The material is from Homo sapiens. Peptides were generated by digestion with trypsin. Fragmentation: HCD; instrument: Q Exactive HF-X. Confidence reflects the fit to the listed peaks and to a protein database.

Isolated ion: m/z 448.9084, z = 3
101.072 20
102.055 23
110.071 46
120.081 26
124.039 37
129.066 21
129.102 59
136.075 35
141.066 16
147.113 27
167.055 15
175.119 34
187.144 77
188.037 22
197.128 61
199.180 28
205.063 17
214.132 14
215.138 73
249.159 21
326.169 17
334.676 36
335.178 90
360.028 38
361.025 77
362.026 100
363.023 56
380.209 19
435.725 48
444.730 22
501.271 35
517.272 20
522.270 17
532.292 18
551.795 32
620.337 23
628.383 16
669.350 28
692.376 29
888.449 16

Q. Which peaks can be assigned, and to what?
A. y1 (175.12) | y4 (517.27) | y6 2+ (380.21) | y7 (888.45) | y7 2+ (444.73) | y8 2+ (501.27) | y9 2+ (551.80) | y7-H2O 2+ (435.73) | b3-H2O (326.17) | a1 (102.06) | a2 (215.14)

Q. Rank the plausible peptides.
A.
1. EITLENKDNIR [confident]

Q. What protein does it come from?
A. Ubiquitin-like-conjugating enzyme ATG3 (ATG3, Q9NT62), residues 125 to 135.

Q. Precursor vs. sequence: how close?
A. We calculate m/z 448.9088, so the error is -0.8 ppm.